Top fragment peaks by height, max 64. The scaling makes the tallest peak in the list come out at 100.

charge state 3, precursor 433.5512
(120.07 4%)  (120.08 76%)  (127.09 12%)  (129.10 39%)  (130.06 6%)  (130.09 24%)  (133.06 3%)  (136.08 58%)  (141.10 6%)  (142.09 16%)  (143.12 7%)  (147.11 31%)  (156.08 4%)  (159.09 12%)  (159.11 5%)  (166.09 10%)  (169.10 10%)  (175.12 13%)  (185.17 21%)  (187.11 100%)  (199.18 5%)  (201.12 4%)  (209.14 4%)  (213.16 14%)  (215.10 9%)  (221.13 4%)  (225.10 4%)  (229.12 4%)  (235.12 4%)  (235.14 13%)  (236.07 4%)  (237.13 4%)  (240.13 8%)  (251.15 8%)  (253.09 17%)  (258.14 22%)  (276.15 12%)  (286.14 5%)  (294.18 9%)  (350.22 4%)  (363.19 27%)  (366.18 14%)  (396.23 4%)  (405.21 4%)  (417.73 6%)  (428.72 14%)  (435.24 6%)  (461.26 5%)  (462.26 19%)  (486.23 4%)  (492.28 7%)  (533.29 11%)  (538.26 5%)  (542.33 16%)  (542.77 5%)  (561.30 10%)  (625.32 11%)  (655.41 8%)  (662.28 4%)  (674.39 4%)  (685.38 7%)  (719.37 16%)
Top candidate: DVIDHWASVEK
Reliability: 99%
Modified residues: none
Calculated monoisotopic mass: 1297.6303 Da
Precursor error: +1.2 ppm
Intensity explained: 40%
Bond coverage: 8 of 10
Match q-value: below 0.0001
Protein: Acyl-coenzyme A synthetase ACSM2, mitochondrial (Acsm2, Q8K0L3)
Measured neutral mass: 1297.632 Da
Stretches of unproven order: D1-V2, S8-V9
Matched peaks:
(120.07 4%) [unassigned]  (120.08 76%) [unassigned]  (127.09 12%) [unassigned]  (129.10 39%) [y1-H2O]  (130.06 6%) [unassigned]  (130.09 24%) [y1-NH3]  (133.06 3%) [unassigned]  (136.08 58%) [unassigned]  (141.10 6%) [unassigned]  (142.09 16%) [unassigned]  (143.12 7%) [unassigned]  (147.11 31%) [y1]  (156.08 4%) [unassigned]  (159.09 12%) [W immonium]  (159.11 5%) [unassigned]  (166.09 10%) [unassigned]  (169.10 10%) [unassigned]  (175.12 13%) [unassigned]  (185.17 21%) [unassigned]  (187.11 100%) [a2]  (199.18 5%) [unassigned]  (201.12 4%) [unassigned]  (209.14 4%) [unassigned]  (213.16 14%) [unassigned]  (215.10 9%) [b2]  (221.13 4%) [unassigned]  (225.10 4%) [unassigned]  (229.12 4%) [unassigned]  (235.12 4%) [unassigned]  (235.14 13%) [unassigned]  (236.07 4%) [unassigned]  (237.13 4%) [unassigned]  (240.13 8%) [unassigned]  (251.15 8%) [unassigned]  (253.09 17%) [unassigned]  (258.14 22%) [y2-H2O]  (276.15 12%) [y2]  (286.14 5%) [unassigned]  (294.18 9%) [unassigned]  (350.22 4%) [unassigned]  (363.19 27%) [unassigned]  (366.18 14%) [IDH internal]  (396.23 4%) [unassigned]  (405.21 4%) [unassigned]  (417.73 6%) [unassigned]  (428.72 14%) [y7++]  (435.24 6%) [unassigned]  (461.26 5%) [unassigned]  (462.26 19%) [y4]  (486.23 4%) [y8++]  (492.28 7%) [unassigned]  (533.29 11%) [y5]  (538.26 5%) [unassigned]  (542.33 16%) [unassigned]  (542.77 5%) [y9++]  (561.30 10%) [unassigned]  (625.32 11%) [unassigned]  (655.41 8%) [unassigned]  (662.28 4%) [unassigned]  (674.39 4%) [unassigned]  (685.38 7%) [unassigned]  (719.37 16%) [y6]

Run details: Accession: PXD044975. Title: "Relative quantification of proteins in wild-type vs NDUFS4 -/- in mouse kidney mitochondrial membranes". Taxonomy: Mus musculus. Experimental condition: material: kidney mitochondrial membranes; genotype: wild type; health: healthy; time: age 4-5 weeks. The digesting enzyme was trypsin. MS instrument: Q Exactive HF | fragmentation: HCD.